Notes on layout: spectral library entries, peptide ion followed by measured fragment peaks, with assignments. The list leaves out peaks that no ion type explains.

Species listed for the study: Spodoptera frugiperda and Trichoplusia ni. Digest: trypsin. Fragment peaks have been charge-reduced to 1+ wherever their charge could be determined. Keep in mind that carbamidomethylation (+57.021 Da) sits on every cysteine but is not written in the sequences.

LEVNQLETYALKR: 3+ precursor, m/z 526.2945
[
136.076=83% <imm. Y>,
175.119=67% <y1>,
215.139=100% <a2>,
243.134=70% <b2>,
303.214=10% <y2>,
356.192=9% <internal NQL>,
416.299=14% <y3>,
487.335=31% <y4>,
552.315=10% <y9-H2O++>,
584.309=8% <b5>,
650.398=30% <y5>,
751.446=66% <y6>,
862.478=22% <y7-H2O>,
880.489=88% <y7>,
993.573=62% <y8>,
1104.607=25% <y9-NH3>,
1121.635=12% <y9>,
1235.676=12% <y10>
]
Chance of being right: 99%

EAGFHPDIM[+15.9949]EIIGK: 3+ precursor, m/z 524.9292
[
110.071=84% <imm. H>,
120.081=52% <imm. F>,
129.102=59% <y1-H2O>,
130.086=62% <y1-NH3>,
147.113=46% <y1>,
173.092=25% <a2>,
183.076=29% <b2-H2O>,
185.092=25% <internal PD-CO>,
186.123=25% <y2-H2O>,
204.134=100% <y2>,
213.086=10% <internal PD>,
215.139=14% <internal EI-CO>,
243.133=12% <internal EI>,
258.108=8% <b3>,
277.086=12% <internal M[+15.9949]E>,
285.134=9% <internal FH>,
317.218=58% <y3>,
326.172=10% <internal PDI>,
342.155=18% <internal GFH>,
350.145=8% <internal HPD>,
390.168=16% <internal IM[+15.9949]E>,
430.302=16% <y4>,
541.334=10% <y5-H2O>,
559.344=22% <y5>,
642.382=19% <y6-CH4SO>,
706.383=10% <y6>,
736.303=85% <b7-H2O>,
849.387=42% <b8-H2O>,
967.545=21% <y9-CH4SO>,
1031.546=10% <y9>
]
Chance of being right: 99%

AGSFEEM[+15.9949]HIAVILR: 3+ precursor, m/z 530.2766
[
110.072=35% <imm. H>,
120.081=100% <imm. F>,
129.066=23% <b2>,
145.061=7% <internal GS>,
158.093=6% <y1-NH3>,
175.119=43% <y1>,
199.180=19% <internal IL-CO>,
207.113=32% <internal SF-CO>,
216.098=10% <b3>,
227.176=7% <internal IL>,
235.109=7% <internal SF>,
249.125=12% <internal FE-CO>,
277.120=9% <internal FE>,
288.203=9% <y2>,
401.287=13% <y3>,
500.356=15% <y4>,
571.394=64% <y5>,
684.476=33% <y6>,
821.536=38% <y7>,
904.575=17% <y8-CH4SO>,
1162.662=10% <y10-CH4SO>,
1208.653=8% <y10-H2O>,
1226.665=7% <y10>,
1309.735=6% <y11-CH4SO>
]
Chance of being right: 99%

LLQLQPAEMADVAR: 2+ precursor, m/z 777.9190
[
171.113=2% <internal VA>,
173.092=2% <internal AE-CO>,
175.119=14% <y1>,
199.180=18% <a2>,
201.087=5% <internal AE>,
214.155=8% <internal LQ-CO>,
227.175=15% <b2>,
242.150=24% <internal LQ>,
246.156=3% <y2>,
298.140=4% <internal PAE>,
338.206=2% <b3-NH3>,
345.224=19% <y3>,
355.234=39% <b3>,
370.208=7% <internal QLQ>,
460.251=2% <y4>,
468.322=5% <b4>,
483.292=3% <internal LQLQ>,
531.289=3% <y5>,
615.242=4% <internal PAEMAD>,
662.329=8% <y6>,
791.371=3% <y7>,
862.405=5% <y8>,
959.461=100% <y9>,
1069.509=3% <y10-H2O>,
1070.494=12% <y10-NH3>,
1087.519=13% <y10>,
1200.602=15% <y11>,
1328.669=2% <y12>
]
Chance of being right: 99%